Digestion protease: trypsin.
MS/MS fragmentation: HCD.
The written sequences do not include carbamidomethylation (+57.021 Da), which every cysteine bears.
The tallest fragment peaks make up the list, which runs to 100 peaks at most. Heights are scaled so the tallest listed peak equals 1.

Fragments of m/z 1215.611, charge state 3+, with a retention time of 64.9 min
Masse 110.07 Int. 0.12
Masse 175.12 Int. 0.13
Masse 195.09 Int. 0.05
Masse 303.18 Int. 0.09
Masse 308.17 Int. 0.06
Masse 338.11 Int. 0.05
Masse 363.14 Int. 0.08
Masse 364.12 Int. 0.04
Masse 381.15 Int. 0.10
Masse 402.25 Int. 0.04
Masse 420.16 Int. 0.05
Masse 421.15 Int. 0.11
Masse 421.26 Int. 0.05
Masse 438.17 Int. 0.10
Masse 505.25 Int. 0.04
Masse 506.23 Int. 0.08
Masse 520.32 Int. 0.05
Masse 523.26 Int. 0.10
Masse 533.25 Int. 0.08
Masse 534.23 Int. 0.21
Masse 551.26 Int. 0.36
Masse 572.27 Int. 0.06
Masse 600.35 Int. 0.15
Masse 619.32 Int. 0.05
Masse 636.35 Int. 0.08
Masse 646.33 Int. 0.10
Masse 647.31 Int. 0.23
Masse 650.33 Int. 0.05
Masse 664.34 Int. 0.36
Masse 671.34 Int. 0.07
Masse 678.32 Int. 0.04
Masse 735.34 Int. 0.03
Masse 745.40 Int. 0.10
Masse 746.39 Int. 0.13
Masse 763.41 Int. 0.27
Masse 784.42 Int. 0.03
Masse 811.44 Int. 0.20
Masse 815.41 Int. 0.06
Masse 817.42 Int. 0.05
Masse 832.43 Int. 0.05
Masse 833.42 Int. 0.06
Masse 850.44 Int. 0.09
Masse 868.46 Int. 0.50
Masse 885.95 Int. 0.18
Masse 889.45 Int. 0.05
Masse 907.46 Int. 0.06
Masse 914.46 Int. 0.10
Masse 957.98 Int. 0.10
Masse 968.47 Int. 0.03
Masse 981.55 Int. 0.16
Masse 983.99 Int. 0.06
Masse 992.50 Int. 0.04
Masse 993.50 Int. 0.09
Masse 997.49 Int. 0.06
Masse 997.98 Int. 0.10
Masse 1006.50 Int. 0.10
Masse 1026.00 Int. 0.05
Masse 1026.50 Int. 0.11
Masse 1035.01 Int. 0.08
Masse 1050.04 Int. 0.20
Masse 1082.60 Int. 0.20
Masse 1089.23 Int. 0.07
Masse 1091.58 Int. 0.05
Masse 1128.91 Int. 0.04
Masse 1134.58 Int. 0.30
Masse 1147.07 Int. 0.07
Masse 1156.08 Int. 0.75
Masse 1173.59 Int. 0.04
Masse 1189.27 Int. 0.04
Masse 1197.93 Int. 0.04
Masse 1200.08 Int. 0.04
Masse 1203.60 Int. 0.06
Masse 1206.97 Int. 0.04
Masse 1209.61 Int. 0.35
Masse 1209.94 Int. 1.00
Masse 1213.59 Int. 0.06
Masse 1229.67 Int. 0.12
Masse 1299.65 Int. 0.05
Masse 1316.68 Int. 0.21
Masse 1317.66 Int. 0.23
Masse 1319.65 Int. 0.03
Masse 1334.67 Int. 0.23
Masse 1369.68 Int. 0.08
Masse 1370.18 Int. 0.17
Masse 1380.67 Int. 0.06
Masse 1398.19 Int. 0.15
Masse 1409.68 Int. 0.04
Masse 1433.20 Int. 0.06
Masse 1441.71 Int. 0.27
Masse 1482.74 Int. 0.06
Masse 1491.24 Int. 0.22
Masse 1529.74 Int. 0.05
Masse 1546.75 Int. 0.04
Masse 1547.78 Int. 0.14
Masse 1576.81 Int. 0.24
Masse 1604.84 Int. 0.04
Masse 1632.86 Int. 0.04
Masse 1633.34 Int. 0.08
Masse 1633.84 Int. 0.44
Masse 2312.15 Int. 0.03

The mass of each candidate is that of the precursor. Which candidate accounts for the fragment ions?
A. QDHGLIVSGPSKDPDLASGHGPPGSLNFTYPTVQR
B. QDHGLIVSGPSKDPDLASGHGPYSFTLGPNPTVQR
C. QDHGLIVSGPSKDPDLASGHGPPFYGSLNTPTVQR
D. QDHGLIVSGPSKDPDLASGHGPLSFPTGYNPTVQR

Answer: B

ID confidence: 99%
Peak assignments: 110.07 = imm H | 175.12 = y1 | 195.09 = internal HG | 303.18 = y2 | 308.17 = internal HGL | 363.14 = b3-H2O | 364.12 = b3-NH3 | 381.15 = b3 | 402.25 = y3 | 420.16 = b4-H2O | 421.15 = b4-NH3 | 421.26 = internal HGLI | 438.17 = b4 | 523.26 = a5 | 533.25 = b5-H2O | 534.23 = b5-NH3 | 551.26 = b5 | 600.35 = y5 | 636.35 = a6 | 646.33 = b6-H2O | 647.31 = b6-NH3 | 664.34 = b6 | 745.40 = b7-H2O | 746.39 = b7-NH3 | 763.41 = b7 | 811.44 = y7 | 817.42 = y15++ | 832.43 = b8-H2O | 833.42 = b8-NH3 | 850.44 = b8 | 868.46 = y8 | 885.95 = y16++ | 889.45 = b9-H2O | 907.46 = b9 | 914.46 = y17++ | 957.98 = y18++ | 981.55 = y9 | 993.50 = y19++ | 997.49 = b20-H2O++ | 997.98 = b20-NH3++ | 1006.50 = b20++ | 1026.00 = b21-H2O++ | 1026.50 = b21-NH3++ | 1035.01 = b21++ | 1050.04 = y20++ | 1082.60 = y10 | 1134.58 = y33+++ | 1147.07 = y22-H2O++ | 1156.08 = y22++ | 1209.61 = prec-H2O+++ | 1209.94 = prec-NH3+++ | 1213.59 = y23++ | 1229.67 = y11 | 1334.67 = b13 | 1369.68 = y26++ | 1370.18 = y26++ isotope | 1380.67 = b27-NH3++ | 1398.19 = y27++ | 1433.20 = y28-NH3++ | 1441.71 = y28++ | 1482.74 = y29-NH3++ | 1491.24 = y29++ | 1529.74 = b15-NH3 | 1546.75 = b15 | 1547.78 = y30++ | 1576.81 = y14 | 1633.84 = y15